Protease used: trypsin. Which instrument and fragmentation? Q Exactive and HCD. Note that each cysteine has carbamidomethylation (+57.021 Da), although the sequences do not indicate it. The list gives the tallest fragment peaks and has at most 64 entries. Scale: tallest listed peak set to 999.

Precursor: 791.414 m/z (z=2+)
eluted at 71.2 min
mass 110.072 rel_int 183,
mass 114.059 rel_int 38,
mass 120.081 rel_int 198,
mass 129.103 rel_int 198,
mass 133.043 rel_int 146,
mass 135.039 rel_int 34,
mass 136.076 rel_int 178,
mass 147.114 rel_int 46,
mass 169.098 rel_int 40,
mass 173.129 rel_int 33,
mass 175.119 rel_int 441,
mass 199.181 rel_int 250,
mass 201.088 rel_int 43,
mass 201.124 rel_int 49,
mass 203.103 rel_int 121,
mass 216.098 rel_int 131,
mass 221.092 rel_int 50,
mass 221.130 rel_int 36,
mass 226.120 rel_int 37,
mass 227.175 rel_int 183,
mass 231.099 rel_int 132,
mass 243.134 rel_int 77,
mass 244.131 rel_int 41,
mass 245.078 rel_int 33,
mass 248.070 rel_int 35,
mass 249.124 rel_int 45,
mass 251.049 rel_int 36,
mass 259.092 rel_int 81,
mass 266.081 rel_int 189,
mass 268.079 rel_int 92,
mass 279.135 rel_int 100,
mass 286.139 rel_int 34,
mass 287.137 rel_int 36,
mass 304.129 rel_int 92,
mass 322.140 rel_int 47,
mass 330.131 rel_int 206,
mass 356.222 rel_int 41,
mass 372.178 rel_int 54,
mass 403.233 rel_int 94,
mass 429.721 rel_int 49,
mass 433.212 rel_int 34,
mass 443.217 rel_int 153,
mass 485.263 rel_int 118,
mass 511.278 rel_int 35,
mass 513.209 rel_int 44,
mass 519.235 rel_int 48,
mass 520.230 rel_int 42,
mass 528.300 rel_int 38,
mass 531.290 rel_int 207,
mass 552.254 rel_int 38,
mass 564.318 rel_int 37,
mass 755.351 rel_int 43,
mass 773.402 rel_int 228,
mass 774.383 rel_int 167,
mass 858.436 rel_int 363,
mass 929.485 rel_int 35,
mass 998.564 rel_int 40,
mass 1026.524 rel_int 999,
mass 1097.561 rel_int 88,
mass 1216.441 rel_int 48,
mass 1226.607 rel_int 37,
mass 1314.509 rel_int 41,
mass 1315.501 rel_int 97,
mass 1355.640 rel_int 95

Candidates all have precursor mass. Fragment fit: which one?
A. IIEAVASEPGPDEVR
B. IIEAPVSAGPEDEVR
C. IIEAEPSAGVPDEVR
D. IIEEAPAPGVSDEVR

Answer: D

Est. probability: 99%
Fragment ions:
m/z 175.119: y1+
m/z 403.233: y3+
m/z 858.436: y8+
m/z 429.721: y8++
m/z 1026.524: y10+
m/z 1097.561: y11+
m/z 1226.607: y12+
m/z 1355.640: y13+
m/z 227.175: b2+
m/z 356.222: b3+
m/z 485.263: b4+
m/z 199.181: a2+
m/z 226.120: int(APG)
m/z 244.131: int(GVS)
m/z 330.131: int(EEA)
m/z 372.178: int(IEE)
m/z 443.217: int(IEEA)